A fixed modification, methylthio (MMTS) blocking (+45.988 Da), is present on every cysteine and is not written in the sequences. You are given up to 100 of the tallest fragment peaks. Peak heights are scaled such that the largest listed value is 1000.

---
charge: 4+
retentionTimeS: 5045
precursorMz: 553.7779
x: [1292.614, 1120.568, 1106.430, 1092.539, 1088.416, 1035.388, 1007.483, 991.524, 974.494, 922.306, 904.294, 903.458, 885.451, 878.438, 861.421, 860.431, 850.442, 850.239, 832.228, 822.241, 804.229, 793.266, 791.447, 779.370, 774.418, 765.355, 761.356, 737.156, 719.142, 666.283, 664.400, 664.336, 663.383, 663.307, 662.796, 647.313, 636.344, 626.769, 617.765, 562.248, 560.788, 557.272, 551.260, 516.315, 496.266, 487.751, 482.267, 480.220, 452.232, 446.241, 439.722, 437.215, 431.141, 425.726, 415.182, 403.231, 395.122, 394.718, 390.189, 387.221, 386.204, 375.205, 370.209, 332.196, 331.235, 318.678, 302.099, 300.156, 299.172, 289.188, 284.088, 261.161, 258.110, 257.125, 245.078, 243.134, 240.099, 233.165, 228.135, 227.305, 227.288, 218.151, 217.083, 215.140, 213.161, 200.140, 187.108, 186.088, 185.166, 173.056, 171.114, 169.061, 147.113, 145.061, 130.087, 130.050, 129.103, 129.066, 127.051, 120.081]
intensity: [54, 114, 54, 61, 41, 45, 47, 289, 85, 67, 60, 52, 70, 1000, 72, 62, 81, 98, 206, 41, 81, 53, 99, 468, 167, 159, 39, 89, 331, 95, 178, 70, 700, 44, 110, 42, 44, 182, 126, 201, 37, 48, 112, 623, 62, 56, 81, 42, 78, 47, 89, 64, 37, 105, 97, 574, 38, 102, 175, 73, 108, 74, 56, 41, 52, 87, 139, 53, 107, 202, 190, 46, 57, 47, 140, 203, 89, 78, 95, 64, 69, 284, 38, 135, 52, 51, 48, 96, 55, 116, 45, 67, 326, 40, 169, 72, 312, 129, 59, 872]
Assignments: y1 +K at 147.11, y2 +A at 218.15, y3 +A at 289.19, y4 +N at 403.23, y5 +I at 516.32, y6 +F at 663.38, y6 2+ at 332.20, y7 +Q at 791.45, y10 +GN(+0.98)E at 1092.54, b2 +LG at 171.11, b3 +E at 300.16, b4 +H at 437.22, b5 +N at 551.26, b7 +ID at 779.37, b7 2+ at 390.19, b8 +V at 878.44, b8 2+ at 439.72, b9 +L at 991.52, b9 2+ at 496.27, b10 +E at 1120.57, b10 2+ at 560.79, b12 +GN(+0.98) at 1292.61, y1-H2O at 129.10, y1-NH3 at 130.09, y2-H2O at 200.14, y4-NH3 at 386.20, y7-NH3 at 774.42, y8-NH3 at 903.46, y8-NH3 2+ at 452.23, b6-NH3 at 647.31, b7-H2O at 761.36, b8-H2O at 860.43, b9-NH3 at 974.49, b9-NH3 2+ at 487.75, a8 at 850.44, int GN(+0.98)-CO at 145.06, int GN(+0.98) at 173.06, int VL-CO at 185.17, int NA at 186.09, int VL at 213.16, int LE-CO at 215.14, int N(+0.98)E-CO at 217.08, int NI at 228.14, int FI-CO at 233.17, int EQ-H2O at 240.10, int LE at 243.13, int N(+0.98)E at 245.08, int NAA at 257.13, int EQ at 258.11, int FI at 261.16, int EGN(+0.98)-H2O at 284.09, int INA at 299.17, int EGN(+0.98) at 302.10, int INAA at 370.21, int FIN at 375.21, int LEGN(+0.98) at 415.18, int EGN(+0.98)E at 431.14, int FINA at 446.24, int HNID at 480.22, immonium F at 120.08
Top candidate: LGEHNIDVLEGN(+0.98)EQFINAAK (prob. 0.90)
Modified residues: deamidation on N12 | Elemental formula: C96H150N26O34 | Mass error: +0.8 ppm | Intensity explained: 73% | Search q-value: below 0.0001 | Measured neutral mass: 2211.082 Da | Residues the ladder does not order: L1-G2, I6-D7, G11-N12

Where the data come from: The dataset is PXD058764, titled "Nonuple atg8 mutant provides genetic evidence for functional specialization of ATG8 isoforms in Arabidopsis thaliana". Sample: Arabidopsis thaliana. Sample conditions: strain: Col-0; material: seedlings, 7-day-old; extract: streptavidin pull-down of biotinylated proteins, on-bead trypsin digest. Peptides were generated by digestion with trypsin. The mass spectrometer used was Orbitrap Exploris 480, with HCD as the fragmentation method.